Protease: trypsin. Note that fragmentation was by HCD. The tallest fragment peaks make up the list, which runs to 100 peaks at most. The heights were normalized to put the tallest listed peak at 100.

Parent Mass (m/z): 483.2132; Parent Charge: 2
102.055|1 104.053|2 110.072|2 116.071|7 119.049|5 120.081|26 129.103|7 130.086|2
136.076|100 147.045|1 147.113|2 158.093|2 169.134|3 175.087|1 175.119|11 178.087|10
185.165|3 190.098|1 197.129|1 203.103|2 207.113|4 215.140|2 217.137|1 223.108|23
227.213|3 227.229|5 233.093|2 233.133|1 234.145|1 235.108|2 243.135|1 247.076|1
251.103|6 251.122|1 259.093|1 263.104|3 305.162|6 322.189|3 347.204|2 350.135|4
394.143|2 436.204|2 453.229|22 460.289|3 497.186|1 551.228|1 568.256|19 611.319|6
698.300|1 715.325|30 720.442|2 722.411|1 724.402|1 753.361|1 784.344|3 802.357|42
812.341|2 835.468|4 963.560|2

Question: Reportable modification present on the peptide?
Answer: Negative.

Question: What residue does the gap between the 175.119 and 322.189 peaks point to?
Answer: The gap comes to 147.070. The residue that fits is phenylalanine (F), residue mass 147.068.

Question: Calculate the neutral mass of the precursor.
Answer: M = (m/z − 1.00728) × 2 = 964.412 Da.

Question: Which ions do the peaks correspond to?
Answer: 175.119 = y_1 +R, 322.189 = y_2 +F, 453.229 = y_3 +M, 568.256 = y_4 +D, 715.325 = y_5 +F, 802.357 = y_6 +S, 251.103 = b_2 +YS, 158.093 = y_1-NH3, 305.162 = y_2-NH3, 436.204 = y_3-NH3, 551.228 = y_4-NH3, 698.300 = y_5-NH3, 784.344 = y_6-H2O, 233.093 = b_2-H2O, 223.108 = a_2, 207.113 = int(SF-CO), 235.108 = int(SF), 247.076 = int(DM), 263.104 = int(FD), 350.135 = int(SFD), 394.143 = int(FDM), 104.053 = imm(M), 120.081 = imm(F), 136.076 = imm(Y)

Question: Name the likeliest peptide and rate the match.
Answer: YSFDMFR
Chance of being right: 99%

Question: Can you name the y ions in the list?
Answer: y1, y2, y3, y4, y5 and y6.